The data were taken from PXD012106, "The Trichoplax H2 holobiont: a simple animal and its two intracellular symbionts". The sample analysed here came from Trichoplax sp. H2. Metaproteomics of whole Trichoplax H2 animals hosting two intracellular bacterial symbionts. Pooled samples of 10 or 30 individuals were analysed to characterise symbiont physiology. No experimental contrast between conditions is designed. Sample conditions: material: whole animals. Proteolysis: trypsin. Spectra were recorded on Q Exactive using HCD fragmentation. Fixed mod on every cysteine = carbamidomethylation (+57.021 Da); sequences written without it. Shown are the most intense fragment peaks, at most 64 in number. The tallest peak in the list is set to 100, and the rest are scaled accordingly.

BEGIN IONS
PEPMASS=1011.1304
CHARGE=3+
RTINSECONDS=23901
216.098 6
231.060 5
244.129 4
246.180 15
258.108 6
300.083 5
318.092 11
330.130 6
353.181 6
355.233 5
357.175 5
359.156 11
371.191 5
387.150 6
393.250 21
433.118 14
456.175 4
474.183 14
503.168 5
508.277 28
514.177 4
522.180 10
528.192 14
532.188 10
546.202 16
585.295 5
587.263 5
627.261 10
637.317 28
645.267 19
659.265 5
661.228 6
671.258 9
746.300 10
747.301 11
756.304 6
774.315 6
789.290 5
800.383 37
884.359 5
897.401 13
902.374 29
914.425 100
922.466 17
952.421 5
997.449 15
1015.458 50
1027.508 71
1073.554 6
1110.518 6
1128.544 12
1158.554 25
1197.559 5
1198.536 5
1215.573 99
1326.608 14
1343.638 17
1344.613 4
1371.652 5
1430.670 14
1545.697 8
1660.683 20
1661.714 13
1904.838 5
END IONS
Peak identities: y2 at 246.180; y3 at 393.250; y4 at 508.277; y5 at 637.317; y6 at 800.383; y7 at 914.425; y8 at 1027.508; y9 at 1158.554; y11 at 1343.638; y12 at 1430.670; y13 at 1545.697; y17(2+) at 952.421; b5 at 546.202; b6 at 645.267; b7 at 774.315; b8 at 902.374; b9 at 1015.458; b10 at 1128.544; b11 at 1215.573; b13 at 1371.652; y7-NH3 at 897.401; y11-NH3 at 1326.608; b5-H2O at 528.192; b6-H2O at 627.261; b7-H2O at 756.304; b8-H2O at 884.359; b9-H2O at 997.449; b10-H2O at 1110.518; b11-H2O at 1197.559; b11-NH3 at 1198.536; int. SQ at 216.098; int. DD at 231.060; int. SGV at 244.129; int. EQ at 258.108; int. SDD-H2O at 300.083; int. SDD at 318.092; int. DDV at 330.130; int. EQL-H2O at 353.181; int. QLL at 355.233; int. VEQ at 357.175; int. SGVD at 359.156; int. EQL at 371.191; int. GVDD at 387.150; int. SDDD at 433.118; int. NYED at 522.180
Suggested sequence: LSDDDVEQLLSGVDDSQGMINYEDFVK - very strong
Calculated monoisotopic mass: 3030.3652 Da | Mass error: +1.4 ppm